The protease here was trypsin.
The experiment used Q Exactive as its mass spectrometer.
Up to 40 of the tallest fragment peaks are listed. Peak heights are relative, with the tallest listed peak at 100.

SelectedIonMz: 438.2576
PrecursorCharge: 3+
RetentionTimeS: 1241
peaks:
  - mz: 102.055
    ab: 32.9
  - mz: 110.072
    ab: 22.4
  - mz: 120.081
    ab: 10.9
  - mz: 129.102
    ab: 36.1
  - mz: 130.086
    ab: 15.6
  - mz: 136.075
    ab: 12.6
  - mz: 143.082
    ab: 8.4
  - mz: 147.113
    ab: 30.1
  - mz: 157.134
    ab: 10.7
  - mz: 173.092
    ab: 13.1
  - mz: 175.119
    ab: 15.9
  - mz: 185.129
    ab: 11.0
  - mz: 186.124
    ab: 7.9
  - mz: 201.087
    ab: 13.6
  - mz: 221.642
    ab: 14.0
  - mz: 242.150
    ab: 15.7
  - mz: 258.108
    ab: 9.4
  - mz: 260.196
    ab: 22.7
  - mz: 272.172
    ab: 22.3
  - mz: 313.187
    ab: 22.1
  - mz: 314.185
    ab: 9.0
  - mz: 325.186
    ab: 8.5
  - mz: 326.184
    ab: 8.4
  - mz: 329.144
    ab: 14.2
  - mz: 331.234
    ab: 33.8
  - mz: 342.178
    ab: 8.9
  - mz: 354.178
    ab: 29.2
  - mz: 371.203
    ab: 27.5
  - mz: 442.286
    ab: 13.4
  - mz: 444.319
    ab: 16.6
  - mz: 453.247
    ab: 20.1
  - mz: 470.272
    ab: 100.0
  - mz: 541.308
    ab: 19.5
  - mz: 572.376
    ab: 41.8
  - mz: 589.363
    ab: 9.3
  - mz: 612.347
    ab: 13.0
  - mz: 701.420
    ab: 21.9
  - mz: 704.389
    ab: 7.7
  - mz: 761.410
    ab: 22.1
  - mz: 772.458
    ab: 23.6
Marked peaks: 147.113 is y_1 +K, 260.196 is y_2 +L, 331.234 is y_3 +A, 444.319 is y_4 +I, 572.376 is y_6 +GA, 701.420 is y_7 +E, 772.458 is y_8 +A, 371.203 is b_4, 470.272 is b_5 +V, 541.308 is b_6 +A, 612.347 is b_7 +A, 129.102 is y_1-18, 130.086 is y_1-17, 120.081 is b_3-18(2+), 354.178 is b_4-17, 453.247 is b_5-17, 143.082 is internal AA, 157.134 is internal AI-28, 173.092 is internal AE-28, 185.129 is internal AI, 201.087 is internal AE, 242.150 is internal VAA, 258.108 is internal AEG, 313.187 is internal GAIA, 329.144 is internal AAEG, 342.178 is internal AGNV, 102.055 is immonium E
First choice: KAGNVAAEGAIALK
Certainty: 65%
Alternatives: KAGNVAAEGAIAIK (confidence 35%)